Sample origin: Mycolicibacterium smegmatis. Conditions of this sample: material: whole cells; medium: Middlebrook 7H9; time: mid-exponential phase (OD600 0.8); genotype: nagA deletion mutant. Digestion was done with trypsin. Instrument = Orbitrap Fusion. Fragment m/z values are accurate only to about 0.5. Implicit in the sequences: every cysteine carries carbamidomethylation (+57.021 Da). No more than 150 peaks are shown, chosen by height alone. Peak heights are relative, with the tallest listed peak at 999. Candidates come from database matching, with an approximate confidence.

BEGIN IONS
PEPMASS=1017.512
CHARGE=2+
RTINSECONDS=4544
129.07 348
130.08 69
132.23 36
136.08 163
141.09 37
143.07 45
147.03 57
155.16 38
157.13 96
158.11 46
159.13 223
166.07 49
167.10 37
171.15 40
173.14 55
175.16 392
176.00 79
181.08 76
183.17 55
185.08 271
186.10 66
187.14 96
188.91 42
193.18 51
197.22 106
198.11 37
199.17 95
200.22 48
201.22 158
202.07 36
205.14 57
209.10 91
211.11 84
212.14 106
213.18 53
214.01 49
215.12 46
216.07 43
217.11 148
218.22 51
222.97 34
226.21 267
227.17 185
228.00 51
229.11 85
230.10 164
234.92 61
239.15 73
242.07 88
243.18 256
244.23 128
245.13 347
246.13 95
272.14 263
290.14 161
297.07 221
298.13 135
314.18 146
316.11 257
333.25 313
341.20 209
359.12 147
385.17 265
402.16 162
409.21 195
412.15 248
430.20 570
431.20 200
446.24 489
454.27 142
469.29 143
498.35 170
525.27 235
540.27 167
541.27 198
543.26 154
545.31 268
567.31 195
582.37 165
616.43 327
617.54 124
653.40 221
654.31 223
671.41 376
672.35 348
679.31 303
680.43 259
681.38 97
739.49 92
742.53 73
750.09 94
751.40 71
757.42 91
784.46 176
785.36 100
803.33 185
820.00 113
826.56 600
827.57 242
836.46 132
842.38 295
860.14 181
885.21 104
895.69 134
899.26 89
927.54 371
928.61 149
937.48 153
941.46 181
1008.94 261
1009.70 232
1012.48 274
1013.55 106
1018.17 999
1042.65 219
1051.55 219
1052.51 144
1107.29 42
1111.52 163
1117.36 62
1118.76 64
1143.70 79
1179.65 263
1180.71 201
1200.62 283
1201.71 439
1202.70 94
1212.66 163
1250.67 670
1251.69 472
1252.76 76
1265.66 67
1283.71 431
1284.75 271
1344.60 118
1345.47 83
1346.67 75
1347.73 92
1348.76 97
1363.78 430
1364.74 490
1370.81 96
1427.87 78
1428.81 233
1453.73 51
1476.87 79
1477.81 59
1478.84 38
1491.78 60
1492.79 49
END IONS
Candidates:
- TGAEALGSM(ox)GTDTPIAVLSAR 99%
PTMs: oxidation on M9
Chemical formula: C84H144N24O32S
Calculated mass: 2033.0099 Da
Bond coverage: 17 of 20
Fragment annotation: y1 = 175.16, y2 = 246.13, y3 = 333.25, y4 = 446.24, y5 = 545.31, y6 = 616.43, y8 = 826.56, y9 = 927.54, y10 = 1042.65, y11 = 1143.70, y12 = 1200.62, y13 = 1347.73, y15 = 1491.78, b2 = 159.13, b3 = 230.10, b4 = 359.12, b5 = 430.20, b6 = 543.26, y1-H2O = 157.13, y2-NH3 = 229.11, b2-H2O = 141.09, b3-H2O = 212.14, b4-H2O = 341.20, b5-H2O = 412.15, b6-H2O = 525.27, b7-H2O = 582.37, a5 = 402.16, b5 13C = 431.20, y6 13C = 617.54, y8 13C = 827.57, y9 13C = 928.61, y13 13C = 1348.76, y15 13C = 1492.79